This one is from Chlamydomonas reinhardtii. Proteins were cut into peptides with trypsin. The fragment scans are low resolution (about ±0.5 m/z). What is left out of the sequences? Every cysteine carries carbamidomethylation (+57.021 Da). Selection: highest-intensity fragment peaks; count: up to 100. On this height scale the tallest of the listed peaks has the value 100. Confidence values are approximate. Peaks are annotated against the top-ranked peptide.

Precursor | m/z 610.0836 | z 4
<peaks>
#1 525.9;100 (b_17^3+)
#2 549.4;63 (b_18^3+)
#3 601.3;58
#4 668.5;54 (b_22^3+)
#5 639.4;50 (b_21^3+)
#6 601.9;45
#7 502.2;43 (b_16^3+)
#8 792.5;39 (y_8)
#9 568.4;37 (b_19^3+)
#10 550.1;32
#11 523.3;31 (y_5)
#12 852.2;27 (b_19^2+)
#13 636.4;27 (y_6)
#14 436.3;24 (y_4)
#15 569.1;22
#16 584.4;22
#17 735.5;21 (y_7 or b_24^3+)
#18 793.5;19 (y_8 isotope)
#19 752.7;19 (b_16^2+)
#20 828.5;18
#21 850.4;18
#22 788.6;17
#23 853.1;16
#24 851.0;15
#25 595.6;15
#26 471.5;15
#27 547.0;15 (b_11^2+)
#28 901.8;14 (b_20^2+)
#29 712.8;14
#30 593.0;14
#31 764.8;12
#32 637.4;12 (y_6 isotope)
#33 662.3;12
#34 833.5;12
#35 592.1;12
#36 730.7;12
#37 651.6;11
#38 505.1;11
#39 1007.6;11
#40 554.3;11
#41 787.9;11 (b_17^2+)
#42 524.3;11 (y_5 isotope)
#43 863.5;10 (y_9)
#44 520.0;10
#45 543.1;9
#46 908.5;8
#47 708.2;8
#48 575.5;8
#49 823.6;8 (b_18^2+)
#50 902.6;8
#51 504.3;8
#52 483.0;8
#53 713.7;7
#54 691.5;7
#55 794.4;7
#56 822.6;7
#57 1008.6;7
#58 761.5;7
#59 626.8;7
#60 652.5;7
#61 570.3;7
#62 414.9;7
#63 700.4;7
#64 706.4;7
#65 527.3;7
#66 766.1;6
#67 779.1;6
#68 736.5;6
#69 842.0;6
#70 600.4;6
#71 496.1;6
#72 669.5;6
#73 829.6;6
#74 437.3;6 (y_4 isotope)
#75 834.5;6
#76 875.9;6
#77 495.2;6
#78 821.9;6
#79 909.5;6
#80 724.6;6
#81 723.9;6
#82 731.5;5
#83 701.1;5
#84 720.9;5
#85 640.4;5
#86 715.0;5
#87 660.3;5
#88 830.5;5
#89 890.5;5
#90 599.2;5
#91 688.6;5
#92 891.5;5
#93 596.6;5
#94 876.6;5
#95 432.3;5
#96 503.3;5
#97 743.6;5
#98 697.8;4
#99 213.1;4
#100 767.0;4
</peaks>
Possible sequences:
1. KPAKPAATITLPEGAGAAGVLSDSSK (firm)
Mods: none; Explained intensity: 46%; Backbone bonds with an ion: 8 of 25; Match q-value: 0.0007; Species: Chlamydomonas reinhardtii; Measured neutral mass: 2436.305 Da